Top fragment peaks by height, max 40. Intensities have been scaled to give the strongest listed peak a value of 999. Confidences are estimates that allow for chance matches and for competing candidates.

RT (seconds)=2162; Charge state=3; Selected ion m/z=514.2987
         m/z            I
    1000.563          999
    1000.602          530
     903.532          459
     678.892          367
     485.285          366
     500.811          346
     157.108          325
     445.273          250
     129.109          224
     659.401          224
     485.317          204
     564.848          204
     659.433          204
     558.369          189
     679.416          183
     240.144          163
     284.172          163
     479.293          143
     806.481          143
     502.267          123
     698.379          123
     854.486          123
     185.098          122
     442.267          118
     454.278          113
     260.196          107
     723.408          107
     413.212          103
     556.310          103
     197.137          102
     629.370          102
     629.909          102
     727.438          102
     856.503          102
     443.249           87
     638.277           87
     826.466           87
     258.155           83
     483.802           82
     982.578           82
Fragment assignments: 260.196 [y2 +IK]; 445.273 [y4 +GQ]; 558.369 [y5 +L]; 659.401 [y6 +T]; 806.481 [y7 +F]; 903.532 [y8 +P]; 1000.563 [y9 +P]; 500.811 [y9²⁺]; 564.848 [y10²⁺ +K]; 629.370 [y11²⁺ +E]; 678.892 [y12²⁺ +V]; 727.438 [y13²⁺ +P]; 485.285 [y13³⁺]; 185.098 [b2 +SP]; 284.172 [b3 +V]; 413.212 [b4 +E]; 443.249 [y8-H2O²⁺]; 982.578 [y9-H2O]; 556.310 [y10-NH3²⁺]
Leading candidate: SPVEKPPFTLGQIK
How sure: 99%
Modifications: none
Formula: C72H117N17O20
Calculated monoisotopic mass: 1539.8661 Da
Precursor mass error: +5.3 ppm
Precursor neutral mass: 1539.874 Da
Residues the ladder does not order: G11-Q12, I13-K14

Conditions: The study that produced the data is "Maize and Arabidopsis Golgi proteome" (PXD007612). The study's record names Arabidopsis thaliana and Zea mays. Sucrose-gradient flotation centrifugation of membranes, optional free-flow electrophoresis fractionation, acetone precipitation, overnight trypsin digestion; nanoLC on C18 ChromXP trap and analytical columns (120 min) coupled to a TripleTOF 5600 plus. Proteins were cut into peptides with trypsin. Note that the instrument was TripleTOF 5600.